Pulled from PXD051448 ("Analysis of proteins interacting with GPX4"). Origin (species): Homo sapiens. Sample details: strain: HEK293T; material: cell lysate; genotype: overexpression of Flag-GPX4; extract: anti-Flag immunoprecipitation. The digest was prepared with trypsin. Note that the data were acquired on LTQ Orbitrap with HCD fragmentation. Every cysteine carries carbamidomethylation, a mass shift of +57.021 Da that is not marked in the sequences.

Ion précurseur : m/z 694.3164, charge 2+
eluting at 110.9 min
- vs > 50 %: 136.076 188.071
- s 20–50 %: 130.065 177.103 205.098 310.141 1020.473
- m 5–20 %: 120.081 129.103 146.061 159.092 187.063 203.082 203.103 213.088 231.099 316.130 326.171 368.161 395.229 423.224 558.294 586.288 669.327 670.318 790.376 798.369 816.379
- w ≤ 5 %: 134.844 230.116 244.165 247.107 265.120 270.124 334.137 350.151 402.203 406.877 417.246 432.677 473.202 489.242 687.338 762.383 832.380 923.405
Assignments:
| m/z | ion |
|---|---|
| 334.137 | y2 |
| 923.405 | y7 |
| 1020.473 | y8 |
| 205.098 | b2 |
| 368.161 | b3 |
| 790.376 | b7 |
| 316.130 | y2-H2O |
| 350.151 | b3-H2O |
| 177.103 | a2 |
| 762.383 | a7 |
| 203.103 | internal-TE-CO |
| 213.088 | internal-PD |
| 231.099 | internal-TE |
| 247.107 | internal-YT-H2O |
| 265.120 | internal-YT |
| 310.141 | internal-PPD |
| 326.171 | internal-PDI |
| 423.224 | internal-PPDI |
| 473.202 | internal-YPPD |
| 586.288 | internal-PPDIY |
| 687.338 | internal-PPDIYT |
| 120.081 | imm. F |
| 136.076 | imm. Y |
| 159.092 | imm. W |
Rank 1: GFYPPDIYTEW [very high, 99%]
Molecular formula: C69H86N12O19
Calculated monoisotopic mass: 1386.6132 Da
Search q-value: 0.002